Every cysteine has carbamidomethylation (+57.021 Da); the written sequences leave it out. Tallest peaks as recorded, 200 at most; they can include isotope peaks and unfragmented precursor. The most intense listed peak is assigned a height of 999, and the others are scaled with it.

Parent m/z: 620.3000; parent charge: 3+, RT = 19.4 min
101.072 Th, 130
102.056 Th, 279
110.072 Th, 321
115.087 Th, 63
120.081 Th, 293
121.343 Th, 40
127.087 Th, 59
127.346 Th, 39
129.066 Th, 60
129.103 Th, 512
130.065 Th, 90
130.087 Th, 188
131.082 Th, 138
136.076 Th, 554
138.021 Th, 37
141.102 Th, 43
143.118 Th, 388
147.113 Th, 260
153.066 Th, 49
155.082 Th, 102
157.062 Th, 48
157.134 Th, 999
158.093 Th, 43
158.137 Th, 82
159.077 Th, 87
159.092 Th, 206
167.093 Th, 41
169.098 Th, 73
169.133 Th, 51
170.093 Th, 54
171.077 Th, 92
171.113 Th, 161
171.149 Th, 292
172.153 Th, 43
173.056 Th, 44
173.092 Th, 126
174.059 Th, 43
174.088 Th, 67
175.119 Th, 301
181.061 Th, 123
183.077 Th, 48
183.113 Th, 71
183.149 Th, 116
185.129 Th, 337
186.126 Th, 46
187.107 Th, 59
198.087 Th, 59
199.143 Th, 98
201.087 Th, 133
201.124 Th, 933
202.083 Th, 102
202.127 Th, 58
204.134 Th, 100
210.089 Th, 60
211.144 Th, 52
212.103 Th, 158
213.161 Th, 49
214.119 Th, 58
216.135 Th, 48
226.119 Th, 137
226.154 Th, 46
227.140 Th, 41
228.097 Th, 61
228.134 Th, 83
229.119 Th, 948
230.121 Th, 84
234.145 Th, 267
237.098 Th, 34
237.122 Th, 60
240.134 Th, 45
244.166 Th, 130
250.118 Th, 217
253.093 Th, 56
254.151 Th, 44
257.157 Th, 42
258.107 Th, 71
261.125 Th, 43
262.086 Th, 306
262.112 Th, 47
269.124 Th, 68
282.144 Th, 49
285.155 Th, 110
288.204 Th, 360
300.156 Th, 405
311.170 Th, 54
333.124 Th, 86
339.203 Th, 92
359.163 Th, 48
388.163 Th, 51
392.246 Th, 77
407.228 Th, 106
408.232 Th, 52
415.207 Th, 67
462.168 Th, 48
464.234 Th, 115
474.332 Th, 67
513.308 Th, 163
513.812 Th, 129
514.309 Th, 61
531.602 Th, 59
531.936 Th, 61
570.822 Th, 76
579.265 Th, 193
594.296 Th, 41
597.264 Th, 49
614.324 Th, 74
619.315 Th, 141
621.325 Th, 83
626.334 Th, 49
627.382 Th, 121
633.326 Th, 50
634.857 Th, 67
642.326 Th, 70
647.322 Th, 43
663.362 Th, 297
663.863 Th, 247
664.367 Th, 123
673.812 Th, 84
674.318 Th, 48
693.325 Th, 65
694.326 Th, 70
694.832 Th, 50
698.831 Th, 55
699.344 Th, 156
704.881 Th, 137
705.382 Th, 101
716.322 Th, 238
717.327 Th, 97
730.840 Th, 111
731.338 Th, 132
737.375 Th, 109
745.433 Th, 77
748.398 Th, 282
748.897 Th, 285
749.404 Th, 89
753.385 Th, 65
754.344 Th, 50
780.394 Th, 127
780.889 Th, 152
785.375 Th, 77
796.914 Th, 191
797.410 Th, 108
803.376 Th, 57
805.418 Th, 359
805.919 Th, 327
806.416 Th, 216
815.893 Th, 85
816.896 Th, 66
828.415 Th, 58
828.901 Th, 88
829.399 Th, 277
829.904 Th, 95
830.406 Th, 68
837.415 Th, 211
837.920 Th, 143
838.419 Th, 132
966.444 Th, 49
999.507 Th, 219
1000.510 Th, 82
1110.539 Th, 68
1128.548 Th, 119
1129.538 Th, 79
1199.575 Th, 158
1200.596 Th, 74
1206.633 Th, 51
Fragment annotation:
  102.056 E immonium
  110.072 H immonium
  129.103 y1-H2O
  130.087 y1-NH3
  147.113 y1
  173.092 y3-H2O++
  201.124 a2
  202.127 a2 13C
  216.135 y2-H2O
  229.119 b2
  230.121 b2 13C
  234.145 y2
  258.107 internal-AEG
  282.144 b3-H2O
  285.155 internal-AVN
  300.156 b3
  333.124 internal-NM(+15.99)A
  415.207 y7++
  462.168 internal-NM(+15.99)AE
  464.234 y4
  579.265 y5
  673.812 y12++
  674.318 y12++ 13C
  716.322 y6
  717.327 y6 13C
  730.840 y13++
  731.338 b7
  815.893 y15++
  829.399 y7
  830.406 y7 13C
  999.507 y9
  1000.510 y9 13C
  1110.539 y10-H2O
  1128.548 y10
  1199.575 y11
Possible sequences:
1. VEAVNM(+15.99)AEGIIHDTESK | 0.99
Mods: oxidation on M6
Chemical formula: C77H127N21O30S
Precursor error: +0.2 ppm
Matched intensity: 32%
Backbone bonds with an ion: 13 of 16
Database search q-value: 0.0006
Protein: Stress-70 protein, mitochondrial (PAL_GLEAN10016815, L5JU93)
Location: 592-608
Precursor neutral mass: 1857.878 Da

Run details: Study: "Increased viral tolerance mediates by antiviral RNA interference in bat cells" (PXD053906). The specimen is from Pteropus alecto. Protein cleavage by trypsin. Instrument used: Q Exactive HF. Fragmentation used: HCD.